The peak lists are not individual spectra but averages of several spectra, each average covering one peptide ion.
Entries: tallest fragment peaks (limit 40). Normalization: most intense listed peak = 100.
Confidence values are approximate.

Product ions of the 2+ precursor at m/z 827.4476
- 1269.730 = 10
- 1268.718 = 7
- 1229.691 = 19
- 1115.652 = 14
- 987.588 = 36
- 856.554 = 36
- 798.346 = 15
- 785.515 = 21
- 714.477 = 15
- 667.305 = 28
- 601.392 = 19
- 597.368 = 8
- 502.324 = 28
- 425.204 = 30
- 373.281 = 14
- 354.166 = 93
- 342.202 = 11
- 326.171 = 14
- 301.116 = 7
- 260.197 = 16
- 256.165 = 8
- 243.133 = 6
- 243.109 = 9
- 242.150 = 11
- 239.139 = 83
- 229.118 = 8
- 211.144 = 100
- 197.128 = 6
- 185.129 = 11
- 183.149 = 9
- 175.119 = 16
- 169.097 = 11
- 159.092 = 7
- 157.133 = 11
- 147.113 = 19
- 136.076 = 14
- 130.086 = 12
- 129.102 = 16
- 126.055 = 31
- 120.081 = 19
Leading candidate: [Formyl]-PLDANQMAALVELLK
Estimated confidence: 0.99
Lower-ranked matches: none
Molecular formula: C73H124N18O23S
Calculated mass: 1652.8807 Da
Share of listed intensity explained: 86%
Source protein: Aconitate hydratase B (acnB, P36683)
Species: Escherichia coli
Order not fixed by the main ion series: none
Identified fragments: 126.055 b1, 129.102 y1-18, 130.086 y1-17, 147.113 y1, 157.133 int. AL-28, 185.129 int. AL, 211.144 a2, 229.118 int. LD, 239.139 b2, 243.109 int. NQ, 243.133 int. EL, 256.165 int. AAL, 260.197 y2, 301.116 int. DAN, 326.171 a3, 342.202 int. LVE, 354.166 b3, 373.281 y3, 425.204 b4, 502.324 y4, 601.392 y5, 667.305 b6, 714.477 y6, 785.515 y7, 798.346 b7, 856.554 y8, 987.588 y9, 1115.652 y10, 1229.691 y11

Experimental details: The sample is from Escherichia coli. MS/MS fragmentation: HCD.